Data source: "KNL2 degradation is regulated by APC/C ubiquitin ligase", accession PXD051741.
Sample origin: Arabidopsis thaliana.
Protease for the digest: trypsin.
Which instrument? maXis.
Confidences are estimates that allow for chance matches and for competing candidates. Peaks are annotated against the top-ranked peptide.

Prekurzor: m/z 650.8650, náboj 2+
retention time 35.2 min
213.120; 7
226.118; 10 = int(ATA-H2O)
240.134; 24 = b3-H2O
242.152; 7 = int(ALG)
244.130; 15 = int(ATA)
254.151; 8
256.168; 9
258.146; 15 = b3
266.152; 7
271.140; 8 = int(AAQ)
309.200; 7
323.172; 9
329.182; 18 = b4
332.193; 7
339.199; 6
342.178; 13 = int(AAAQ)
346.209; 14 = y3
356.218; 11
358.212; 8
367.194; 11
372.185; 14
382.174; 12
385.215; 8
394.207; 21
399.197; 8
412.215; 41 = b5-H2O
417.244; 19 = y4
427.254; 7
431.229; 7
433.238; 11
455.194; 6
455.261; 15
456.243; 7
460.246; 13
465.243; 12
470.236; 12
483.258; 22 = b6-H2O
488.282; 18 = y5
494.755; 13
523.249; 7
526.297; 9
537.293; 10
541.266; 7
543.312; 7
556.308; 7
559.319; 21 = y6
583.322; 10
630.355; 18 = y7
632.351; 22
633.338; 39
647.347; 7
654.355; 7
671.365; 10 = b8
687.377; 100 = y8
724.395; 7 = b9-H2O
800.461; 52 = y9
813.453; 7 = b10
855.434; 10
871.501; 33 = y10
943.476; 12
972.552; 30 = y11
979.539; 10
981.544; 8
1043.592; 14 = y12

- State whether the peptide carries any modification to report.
  No, there is none to report.

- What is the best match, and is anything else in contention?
  ASVATALGAAAAQAK
Estimated probability: 99%
Runners-up: n/a

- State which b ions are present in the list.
  b3, b4, b8 and b10.

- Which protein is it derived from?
  SWI/SNF complex subunit SWI3A (SWI3A, Q8W475), residues 419 to 433 (shared; other genes: 4).

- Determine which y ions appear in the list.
  y3, y4, y5, y6, y7, y8, y9, y10, y11 and y12.

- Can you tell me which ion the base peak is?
  m/z 687.377 is assigned as y8, that is, the last 8 residues (GAAAAQAK), charge 1+.